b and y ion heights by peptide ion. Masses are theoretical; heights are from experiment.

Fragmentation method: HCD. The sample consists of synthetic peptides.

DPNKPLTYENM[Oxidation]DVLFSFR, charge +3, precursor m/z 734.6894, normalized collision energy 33
175.119 / 20 = y1
213.087 / 7 = b2
322.187 / 9 = y2
327.130 / 7 = b3
383.708 / 1 = b7^2
409.219 / 31 = y3
455.225 / 12 = b4
515.755 / 2 = y8^2
529.761 / 3 = b9^2
552.278 / 1 = b5
556.288 / 67 = y4
572.776 / 1 = y9^2
586.783 / 2 = b10^2
660.300 / 5 = b11^2
665.362 / 12 = b6
669.372 / 100 = y5
717.814 / 5 = b12^2
766.409 / 15 = b7
768.440 / 34 = y6
874.422 / 3 = y14^2
883.467 / 43 = y7
929.473 / 10 = b8
1030.503 / 6 = y8
1058.515 / 6 = b9
1144.546 / 4 = y9
1172.558 / 2 = b10

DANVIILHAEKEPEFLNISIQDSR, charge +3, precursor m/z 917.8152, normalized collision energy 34
175.119 / 10 = y1
187.071 / 26 = b2
262.151 / 100 = y2
301.114 / 95 = b3
377.178 / 8 = y3
400.183 / 80 = b4
505.237 / 16 = y4
513.267 / 34 = b5
618.321 / 16 = y5
626.351 / 16 = b6
667.359 / 2 = b12^2
705.353 / 78 = y6
709.867 / 4 = y12^2
739.435 / 5 = b7
818.437 / 32 = y7
853.941 / 1 = b15^2
876.494 / 6 = b8
932.480 / 55 = y8
938.476 / 1 = y16^2
947.531 / 7 = b9
1007.005 / 7 = y17^2
1045.564 / 26 = y9
1063.547 / 4 = y18^2
1076.573 / 7 = b10
1120.089 / 3 = y19^2
1176.632 / 5 = y20^2
1192.632 / 18 = y10
1204.668 / 3 = b11
1321.675 / 5 = y11
1333.711 / 3 = b12
1418.727 / 37 = y12
1547.770 / 7 = y13
1675.865 / 4 = y14
1804.908 / 3 = y15
1875.945 / 2 = y16

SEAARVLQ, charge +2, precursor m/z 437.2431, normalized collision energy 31
147.076 / 19 = y1
217.082 / 26 = b2
260.160 / 5 = y2
515.257 / 9 = b5
515.330 / 6 = y4
586.367 / 20 = y5
614.326 / 7 = b6
657.404 / 100 = y6
727.410 / 6 = b7
786.447 / 6 = y7

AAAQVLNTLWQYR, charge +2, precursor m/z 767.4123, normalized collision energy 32
143.081 / 24 = b2
175.119 / 11 = y1
214.119 / 17 = b3
338.182 / 13 = y2
342.177 / 30 = b4
441.246 / 18 = b5
466.241 / 19 = y3
554.330 / 4 = b6
652.320 / 39 = y4
765.404 / 19 = y5
769.420 / 1 = b8
866.452 / 26 = y6
980.495 / 66 = y7
1093.579 / 100 = y8
1192.647 / 47 = y9
1320.706 / 7 = y10
1391.743 / 3 = y11

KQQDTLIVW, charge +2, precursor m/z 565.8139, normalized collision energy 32
205.097 / 100 = y1
257.161 / 2 = b2
301.151 / 2 = b5^2
304.166 / 56 = y2
357.693 / 2 = b6^2
385.219 / 3 = b3
500.246 / 10 = b4
601.294 / 14 = b5
714.378 / 84 = b6
827.462 / 99 = b7
926.531 / 40 = b8

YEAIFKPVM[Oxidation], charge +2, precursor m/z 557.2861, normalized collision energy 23
166.053 / 8 = y1
265.122 / 54 = y2
293.113 / 86 = b2
362.174 / 16 = y3
364.150 / 48 = b3
411.233 / 2 = y7^2
475.754 / 2 = y8^2
477.234 / 13 = b4
490.269 / 13 = y4
624.303 / 3 = b5
637.338 / 62 = y5
750.422 / 27 = y6
821.459 / 100 = y7
948.519 / 5 = b8
950.502 / 7 = y8

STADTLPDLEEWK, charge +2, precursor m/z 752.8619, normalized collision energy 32
147.113 / 3 = y1
189.087 / 15 = b2
260.124 / 2 = b3
333.192 / 10 = y2
375.151 / 8 = b4
458.724 / 4 = y7^2
462.235 / 7 = y3
476.199 / 8 = b5
589.283 / 2 = b6
591.277 / 7 = y4
704.361 / 14 = y5
819.388 / 4 = y6
916.441 / 100 = y7
1029.525 / 14 = y8
1130.573 / 11 = y9
1245.600 / 11 = y10
1316.637 / 8 = y11

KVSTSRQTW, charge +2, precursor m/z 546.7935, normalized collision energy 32
205.097 / 2 = y1
228.171 / 5 = b2
306.145 / 2 = y2
444.749 / 3 = b8^2
590.305 / 1 = y4
677.337 / 6 = y5
778.384 / 10 = y6
865.416 / 100 = y7
888.490 / 2 = b8
964.485 / 40 = y8

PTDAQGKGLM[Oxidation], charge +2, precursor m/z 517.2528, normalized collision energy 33
166.053 / 75 = y1
199.108 / 60 = b2
279.137 / 13 = y2
314.135 / 68 = b3
336.159 / 9 = y3
385.172 / 24 = b4
464.254 / 19 = y4
513.230 / 11 = b5
521.275 / 98 = y5
649.334 / 33 = y6
720.371 / 50 = y7
755.368 / 17 = b8
835.398 / 100 = y8
868.452 / 18 = b9
936.445 / 93 = y9

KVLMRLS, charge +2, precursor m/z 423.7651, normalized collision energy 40
106.050 / 6 = y1
219.134 / 2 = y2
228.171 / 5 = b2
375.235 / 7 = y3
472.295 / 5 = b4
506.276 / 23 = y4
619.360 / 100 = y5
718.428 / 65 = y6

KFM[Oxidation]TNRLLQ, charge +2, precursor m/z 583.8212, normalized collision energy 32
147.076 / 100 = y1
260.160 / 14 = y2
276.171 / 19 = b2
397.703 / 15 = b6^2
454.245 / 14 = b7^2
510.787 / 30 = b8^2
643.389 / 19 = y5
744.436 / 47 = y6
891.472 / 50 = y7
1038.540 / 62 = y8

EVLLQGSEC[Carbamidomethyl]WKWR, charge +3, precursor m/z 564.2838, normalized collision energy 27
175.119 / 6 = y1
229.118 / 25 = b2
342.202 / 10 = b3
361.198 / 7 = y2
418.205 / 3 = y5^2
455.286 / 2 = b4
482.727 / 3 = y6^2
489.293 / 4 = y3
526.243 / 7 = y7^2
554.753 / 100 = y8^2
618.783 / 78 = y9^2
675.325 / 58 = y10^2
731.867 / 53 = y11^2
781.401 / 2 = y12^2
835.403 / 3 = y5
964.446 / 2 = y6
1051.478 / 2 = y7
1108.499 / 8 = y8
1236.558 / 3 = y9

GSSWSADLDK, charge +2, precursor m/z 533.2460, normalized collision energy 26
145.061 / 10 = b2
147.113 / 5 = y1
232.093 / 1 = b3
262.140 / 7 = y2
375.224 / 7 = y3
417.703 / 9 = y7^2
418.172 / 2 = b4
461.219 / 16 = y8^2
490.251 / 7 = y4
504.735 / 1 = y9^2
505.204 / 2 = b5
561.288 / 21 = y5
648.320 / 100 = y6
834.399 / 35 = y7
921.431 / 22 = y8